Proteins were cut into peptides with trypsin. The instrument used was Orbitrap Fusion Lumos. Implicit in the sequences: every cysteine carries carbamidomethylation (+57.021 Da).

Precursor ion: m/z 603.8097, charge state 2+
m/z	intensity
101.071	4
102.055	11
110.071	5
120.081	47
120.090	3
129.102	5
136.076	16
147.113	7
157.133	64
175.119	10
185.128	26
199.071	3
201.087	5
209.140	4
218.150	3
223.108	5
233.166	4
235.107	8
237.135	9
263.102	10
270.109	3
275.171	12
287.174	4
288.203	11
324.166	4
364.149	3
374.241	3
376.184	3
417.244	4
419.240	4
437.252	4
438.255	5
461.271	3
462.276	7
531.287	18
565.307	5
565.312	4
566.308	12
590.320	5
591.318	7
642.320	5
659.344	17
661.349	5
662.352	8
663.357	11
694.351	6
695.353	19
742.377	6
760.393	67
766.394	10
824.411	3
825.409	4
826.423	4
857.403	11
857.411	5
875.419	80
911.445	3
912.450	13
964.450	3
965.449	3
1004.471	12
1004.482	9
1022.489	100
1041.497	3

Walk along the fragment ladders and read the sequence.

The precursor is at m/z 603.8097, its charge is 2+, and its neutral mass is 1205.605 Da.

Stepping through the y ions from the C-terminus, beginning from water plus a proton (19.018):
y1 175.119: +156.101 = R
y2 288.203: +113.084 = L/I
y3 417.244: +129.041 = E
y4 531.287: +114.043 = N
y5 659.344: +128.057 = Q
y6 760.393: +101.049 = T
y7 875.419: +115.026 = D
y8 1022.489: +147.070 = F
Step from the last y ion to MH+: 184.12 = possibly A + L/I

Partial sequence: (184.12 Da)FDTQNELR. I and L are not distinguished.

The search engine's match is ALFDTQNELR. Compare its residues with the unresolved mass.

AL accounts for the 184.12 gap (calc. 184.121).
Peptide mass: 1205.604 Da (calculated).

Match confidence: 99%
Fragment ions:
y1	175.12
y2	288.20
y3	417.24
y4	531.29
y5	659.34
y6	760.39
y7	875.42
y8	1022.49
b2	185.13
y5-NH3	642.32
y6-H2O	742.38
y7-H2O	857.41
y8-H2O	1004.48
a2	157.13
internal FD-CO	235.11
internal FD	263.10
internal FDT	364.15
internal LFD	376.18
imm. Q	101.07
imm. E	102.06
imm. F	120.08